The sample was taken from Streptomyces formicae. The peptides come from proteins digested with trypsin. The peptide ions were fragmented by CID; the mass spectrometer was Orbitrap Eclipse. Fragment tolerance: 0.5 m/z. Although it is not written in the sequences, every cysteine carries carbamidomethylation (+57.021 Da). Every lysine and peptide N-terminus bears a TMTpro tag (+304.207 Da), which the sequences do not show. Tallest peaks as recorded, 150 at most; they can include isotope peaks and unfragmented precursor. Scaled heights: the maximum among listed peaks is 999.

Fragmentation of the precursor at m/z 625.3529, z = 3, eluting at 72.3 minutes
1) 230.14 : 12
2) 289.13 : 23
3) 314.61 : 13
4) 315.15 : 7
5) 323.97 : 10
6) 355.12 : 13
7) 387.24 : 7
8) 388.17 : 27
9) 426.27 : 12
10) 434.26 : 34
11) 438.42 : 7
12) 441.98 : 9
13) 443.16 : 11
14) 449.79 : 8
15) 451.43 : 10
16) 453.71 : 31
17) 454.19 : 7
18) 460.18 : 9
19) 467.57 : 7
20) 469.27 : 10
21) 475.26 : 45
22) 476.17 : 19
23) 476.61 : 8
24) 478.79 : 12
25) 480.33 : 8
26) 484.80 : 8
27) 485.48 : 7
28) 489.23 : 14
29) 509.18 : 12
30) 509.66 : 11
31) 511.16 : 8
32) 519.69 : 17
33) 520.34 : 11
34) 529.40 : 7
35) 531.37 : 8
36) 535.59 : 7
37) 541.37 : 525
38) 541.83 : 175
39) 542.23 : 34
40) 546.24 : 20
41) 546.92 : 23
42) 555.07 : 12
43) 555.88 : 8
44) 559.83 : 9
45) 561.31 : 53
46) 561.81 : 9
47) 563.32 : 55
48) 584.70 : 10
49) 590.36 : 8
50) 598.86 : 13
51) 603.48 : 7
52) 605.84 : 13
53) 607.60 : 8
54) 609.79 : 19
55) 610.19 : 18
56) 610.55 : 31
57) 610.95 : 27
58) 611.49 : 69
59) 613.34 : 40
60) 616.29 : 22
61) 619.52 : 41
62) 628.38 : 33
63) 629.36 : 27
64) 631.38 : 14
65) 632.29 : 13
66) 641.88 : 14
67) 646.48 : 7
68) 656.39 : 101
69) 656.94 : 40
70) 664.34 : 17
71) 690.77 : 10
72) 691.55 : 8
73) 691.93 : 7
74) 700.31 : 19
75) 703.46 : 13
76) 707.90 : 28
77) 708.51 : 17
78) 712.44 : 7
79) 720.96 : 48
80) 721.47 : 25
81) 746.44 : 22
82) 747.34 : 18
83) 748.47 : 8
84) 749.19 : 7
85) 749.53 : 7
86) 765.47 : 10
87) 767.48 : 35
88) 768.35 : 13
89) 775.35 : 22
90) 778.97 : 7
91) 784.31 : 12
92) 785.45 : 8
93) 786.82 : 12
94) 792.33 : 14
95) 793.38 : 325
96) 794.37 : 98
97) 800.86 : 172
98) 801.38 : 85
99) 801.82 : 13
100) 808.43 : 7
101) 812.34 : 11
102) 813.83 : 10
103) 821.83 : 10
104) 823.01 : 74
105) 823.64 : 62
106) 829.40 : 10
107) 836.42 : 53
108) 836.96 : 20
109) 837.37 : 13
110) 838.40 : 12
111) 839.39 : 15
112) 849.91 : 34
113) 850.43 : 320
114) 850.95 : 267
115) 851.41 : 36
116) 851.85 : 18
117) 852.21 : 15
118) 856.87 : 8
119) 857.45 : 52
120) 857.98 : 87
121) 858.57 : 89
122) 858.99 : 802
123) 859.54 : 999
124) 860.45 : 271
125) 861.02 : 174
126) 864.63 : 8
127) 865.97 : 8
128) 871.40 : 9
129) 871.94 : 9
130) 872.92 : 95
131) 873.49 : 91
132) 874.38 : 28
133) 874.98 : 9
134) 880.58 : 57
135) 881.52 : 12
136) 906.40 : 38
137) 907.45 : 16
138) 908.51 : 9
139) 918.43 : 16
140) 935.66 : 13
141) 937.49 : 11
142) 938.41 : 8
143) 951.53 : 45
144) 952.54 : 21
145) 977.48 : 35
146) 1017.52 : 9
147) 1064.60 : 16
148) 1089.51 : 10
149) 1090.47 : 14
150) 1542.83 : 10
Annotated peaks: y5 at 628.38, y9++ at 541.37, y11++ at 656.39, y12++ at 720.96, b1 at 434.26, b2 at 563.32, b4 at 793.38, b5 at 906.40, b6 at 977.48, b10++ at 707.90, b11++ at 800.86, b12++ at 850.43, y6-NH3 at 767.48, y7-NH3 at 880.58, y8-NH3 at 951.53, b4-H2O at 775.35, precursor-H2O+++ at 619.52, y6-NH3 isotope at 768.35, b4 isotope at 794.37, y7-NH3 isotope at 881.52, b5 isotope at 907.45, y8-NH3 isotope at 952.54
Ranking:
  EETEIALRPAWVR: 99%
Modified residues: only the fixed ones; Chemical formula: C78[13C]7H137N21[15N]2O24; Calculated monoisotopic mass: 1873.0382 Da; Precursor mass error: -0.7 ppm; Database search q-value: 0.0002; Protein match: Spore coat protein A (KY5_6301, A0A291QHW4); Residues: 55-67; Taxon: Streptomyces formicae; Observed mass: 1873.037 Da